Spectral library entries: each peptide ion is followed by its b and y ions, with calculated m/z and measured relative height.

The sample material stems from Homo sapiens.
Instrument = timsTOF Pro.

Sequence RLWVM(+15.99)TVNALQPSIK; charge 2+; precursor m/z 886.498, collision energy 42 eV
	1328.714   33 b11
	1200.656   10 b10
	1087.572   34 b9
	1016.535   24 b8
	902.492   42 b7
	870.504   20 y8
	803.423   58 b6
	756.461   30 y7
	685.424   44 y6
	572.340   36 y5
	555.340   16 b4
	456.272   34 b3
	444.282   100 y4
	260.197   56 y2

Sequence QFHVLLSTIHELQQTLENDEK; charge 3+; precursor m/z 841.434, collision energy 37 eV
	1483.702   66 y12
	1346.643   26 y11
	1217.601   52 y10
	1188.595   53 b20++
	1124.084   44 y19++
	1124.074   32 b19++
	1104.517   16 y9
	1055.555   66 y18++
	1006.021   84 y17++
	976.458   39 y8
	949.479   62 y16++
	926.509   55 b8
	849.421   32 y14++
	848.400   59 y7
	825.462   69 b7
	773.922   95 b13++
	747.352   36 y6
	738.430   54 b6
	709.893   81 b12++
	653.351   53 b11++
	634.268   48 y5
	625.346   55 b5
	588.830   46 b10++
	512.262   82 b4
	505.225   26 y4
	413.193   44 b3
	374.180   100 y6++
	276.155   13 y2

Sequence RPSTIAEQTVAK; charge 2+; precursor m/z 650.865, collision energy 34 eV
	1144.621   34 y11
	1083.579   49 b10
	984.511   59 b9
	883.463   83 b8
	755.405   60 b7
	626.362   77 b6
	555.325   48 b5
	442.241   67 b4
	317.218   30 y3
	218.150   100 y2

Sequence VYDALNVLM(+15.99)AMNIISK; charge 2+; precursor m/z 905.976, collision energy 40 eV
	1249.664   33 y11
	1135.621   76 y10
	1036.553   16 y9
	923.469   43 y8
	888.483   97 b8
	776.433   34 y7
	775.398   76 b7
	705.396   18 y6
	676.330   58 b6
	574.356   63 y5
	562.287   76 b5
	460.313   73 y4
	449.203   85 b4
	378.166   81 b3
	347.229   100 y3
	234.145   81 y2

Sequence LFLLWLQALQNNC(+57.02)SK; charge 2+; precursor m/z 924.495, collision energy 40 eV
	1587.831   53 y13
	1474.747   39 y12
	1175.584   59 y10
	1098.671   10 b9
	1062.500   44 y9
	985.587   10 b8
	934.441   56 y8
	914.550   42 b7
	863.404   50 y7
	786.491   45 b6
	750.320   27 y6
	673.407   98 b5
	622.261   48 y5
	508.218   85 y4
	487.328   34 b4
	374.244   82 b3
	261.160   100 b2